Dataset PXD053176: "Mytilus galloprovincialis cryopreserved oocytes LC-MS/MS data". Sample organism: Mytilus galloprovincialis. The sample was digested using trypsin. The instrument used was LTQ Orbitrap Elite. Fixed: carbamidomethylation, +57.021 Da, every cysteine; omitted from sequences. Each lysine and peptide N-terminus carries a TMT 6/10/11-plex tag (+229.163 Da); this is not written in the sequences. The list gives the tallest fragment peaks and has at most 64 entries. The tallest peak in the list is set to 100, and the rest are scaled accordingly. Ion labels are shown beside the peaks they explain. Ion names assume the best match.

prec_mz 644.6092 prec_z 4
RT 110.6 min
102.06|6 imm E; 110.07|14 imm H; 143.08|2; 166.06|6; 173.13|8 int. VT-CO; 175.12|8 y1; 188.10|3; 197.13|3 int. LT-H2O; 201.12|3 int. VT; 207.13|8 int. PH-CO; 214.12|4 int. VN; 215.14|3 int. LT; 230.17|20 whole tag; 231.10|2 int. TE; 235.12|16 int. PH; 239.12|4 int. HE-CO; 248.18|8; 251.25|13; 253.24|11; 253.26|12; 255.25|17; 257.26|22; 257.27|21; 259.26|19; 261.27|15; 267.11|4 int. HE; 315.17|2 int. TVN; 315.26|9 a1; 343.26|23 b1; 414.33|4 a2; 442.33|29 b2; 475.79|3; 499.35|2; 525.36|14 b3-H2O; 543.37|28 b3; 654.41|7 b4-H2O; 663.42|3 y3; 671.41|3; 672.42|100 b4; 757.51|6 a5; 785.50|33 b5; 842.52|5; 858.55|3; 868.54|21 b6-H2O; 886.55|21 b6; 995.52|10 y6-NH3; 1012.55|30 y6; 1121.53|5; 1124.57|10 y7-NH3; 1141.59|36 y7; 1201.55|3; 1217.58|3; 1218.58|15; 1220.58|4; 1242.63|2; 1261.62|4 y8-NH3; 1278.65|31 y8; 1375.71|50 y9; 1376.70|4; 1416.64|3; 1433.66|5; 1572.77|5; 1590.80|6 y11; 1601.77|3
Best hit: LVTELTVNTPHEGYEKMR, 0.99
Modifications: only the fixed ones | Monoisotopic mass: 2574.3882 Da | Error: +7.6 ppm | Bond coverage: 13 of 17 | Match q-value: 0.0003 | Observed mass: 2574.408 Da